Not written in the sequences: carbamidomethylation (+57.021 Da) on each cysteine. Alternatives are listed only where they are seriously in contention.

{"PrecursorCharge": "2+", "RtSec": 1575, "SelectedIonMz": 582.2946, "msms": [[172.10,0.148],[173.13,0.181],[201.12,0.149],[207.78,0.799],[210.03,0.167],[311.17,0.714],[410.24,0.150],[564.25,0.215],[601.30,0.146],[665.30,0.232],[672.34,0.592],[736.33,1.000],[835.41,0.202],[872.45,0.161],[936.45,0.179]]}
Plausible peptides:
1. GAVTVATNM[Oxidation]AGR (90%)
Calculated monoisotopic mass: 1162.5765 Da
Precursor mass error: -1.6 ppm
Intensity explained: 75%
Bonds covered: 5 of 11
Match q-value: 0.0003
Neutral mass: 1162.575 Da
What each peak is: y5 = 564.25, y6 = 665.30, y7 = 736.33, y8 = 835.41, y9 = 936.45, y7-CH4SO = 672.34, y9-CH4SO = 872.45, b4-H2O = 311.17, b5-H2O = 410.24, internal VT-CO = 173.13, internal VT = 201.12

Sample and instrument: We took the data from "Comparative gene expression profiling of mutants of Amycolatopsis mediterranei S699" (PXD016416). The sample was sourced from Amycolatopsis mediterranei S699. Conditions of this sample: material: cells. Digestion: trypsin. Which instrument? Q Exactive.